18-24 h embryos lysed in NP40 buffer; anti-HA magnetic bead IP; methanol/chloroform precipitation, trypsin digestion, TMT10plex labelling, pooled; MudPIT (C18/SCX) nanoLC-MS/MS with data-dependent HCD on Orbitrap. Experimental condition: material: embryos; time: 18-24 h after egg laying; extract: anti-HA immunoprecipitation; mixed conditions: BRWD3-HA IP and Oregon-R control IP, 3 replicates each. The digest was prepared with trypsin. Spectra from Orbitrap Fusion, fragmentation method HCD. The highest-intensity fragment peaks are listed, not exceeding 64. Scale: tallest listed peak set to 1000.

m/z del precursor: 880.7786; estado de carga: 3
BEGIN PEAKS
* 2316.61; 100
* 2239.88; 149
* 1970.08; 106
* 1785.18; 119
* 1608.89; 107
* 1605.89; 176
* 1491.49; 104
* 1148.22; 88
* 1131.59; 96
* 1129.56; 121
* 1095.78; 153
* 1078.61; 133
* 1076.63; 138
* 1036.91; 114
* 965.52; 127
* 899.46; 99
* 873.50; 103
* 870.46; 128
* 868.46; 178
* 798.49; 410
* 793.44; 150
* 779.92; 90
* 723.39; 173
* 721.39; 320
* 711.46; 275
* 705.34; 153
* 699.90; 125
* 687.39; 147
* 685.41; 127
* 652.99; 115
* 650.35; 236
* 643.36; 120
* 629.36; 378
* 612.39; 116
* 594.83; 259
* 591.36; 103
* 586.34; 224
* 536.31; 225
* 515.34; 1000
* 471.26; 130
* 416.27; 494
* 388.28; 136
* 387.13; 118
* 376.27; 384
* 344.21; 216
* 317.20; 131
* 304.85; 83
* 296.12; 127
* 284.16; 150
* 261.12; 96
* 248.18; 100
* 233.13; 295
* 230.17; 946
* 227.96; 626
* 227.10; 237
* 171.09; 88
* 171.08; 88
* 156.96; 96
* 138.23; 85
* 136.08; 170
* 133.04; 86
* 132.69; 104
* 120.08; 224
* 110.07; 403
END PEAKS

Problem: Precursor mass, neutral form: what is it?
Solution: Evaluating 3 × (m/z − 1.00728) gives 2639.314 Da.

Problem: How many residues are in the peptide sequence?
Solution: Residue count: 19.

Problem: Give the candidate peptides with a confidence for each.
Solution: [+229.1629]-SVVPVSPEC[+57.0215]VDNPYFANC[+57.0215]K[+229.1629] (almost certain, 99%)

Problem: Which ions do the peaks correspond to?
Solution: y1 (376.27); y2 (536.31); y3 (650.35); y4 (721.39); y5 (868.46); b1 (317.20); b2 (416.27); b3 (515.34); b4 (612.39); b5 (711.46); b6 (798.49); a2 (388.28); internal-PVS (284.16); internal-PEC[+57.0215] (387.13); immonium F (120.08); immonium C(cam) (133.04); immonium Y (136.08); cleaved tag (230.17)

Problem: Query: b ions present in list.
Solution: b1, b2, b3, b4, b5 and b6.

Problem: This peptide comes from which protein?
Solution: Papilin (Ppn, Q868Z9), residues 2843 to 2861 (not unique: other genes encoding it, 1).

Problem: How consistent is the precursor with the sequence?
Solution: The mass error is +0.4 ppm, as the calculated m/z is 880.7783.